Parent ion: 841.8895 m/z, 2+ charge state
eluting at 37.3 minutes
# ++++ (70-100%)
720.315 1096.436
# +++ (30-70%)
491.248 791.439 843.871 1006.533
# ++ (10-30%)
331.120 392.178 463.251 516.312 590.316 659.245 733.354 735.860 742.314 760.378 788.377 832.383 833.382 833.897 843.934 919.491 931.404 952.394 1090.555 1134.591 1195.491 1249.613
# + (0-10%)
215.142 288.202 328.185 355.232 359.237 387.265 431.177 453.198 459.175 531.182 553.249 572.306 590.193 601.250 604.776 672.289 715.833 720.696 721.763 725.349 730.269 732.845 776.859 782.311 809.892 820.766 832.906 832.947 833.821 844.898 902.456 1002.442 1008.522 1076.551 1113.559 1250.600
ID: AM[Oxidation]SQDGASQFQEVIR (confident, 99%)
PTMs: oxidation on M2 | Molecular formula: C69H111N21O26S | Calculated mass: 1681.7730 Da | Precursor error: -5.1 ppm | Backbone bonds with an ion: 9 of 14 | Source protein: UTP--glucose-1-phosphate uridylyltransferase (UGP2, Q16851) | Residues: 11-25 | Species: Homo sapiens | Neutral mass: 1681.764 Da | Residues whose order the peaks leave open: A1-M2, S3-Q4, G6-A7, F10-Q11, I14-R15
Interpreted peaks: {"288.202": "y2", "387.265": "y3", "516.312": "y4", "531.182": "b5-H2O", "659.245": "b7-H2O", "732.845": "y13^2", "791.439": "y6", "809.892": "p-CH4SO^2", "833.382": "p-NH3^2", "902.456": "y7-NH3", "919.491": "y7", "1006.533": "y8", "1134.591": "y10", "1249.613": "y11"}

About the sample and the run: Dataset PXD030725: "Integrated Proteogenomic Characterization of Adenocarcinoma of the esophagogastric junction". The specimen is from Homo sapiens. Digestion enzyme: trypsin. Instrument: autoflex.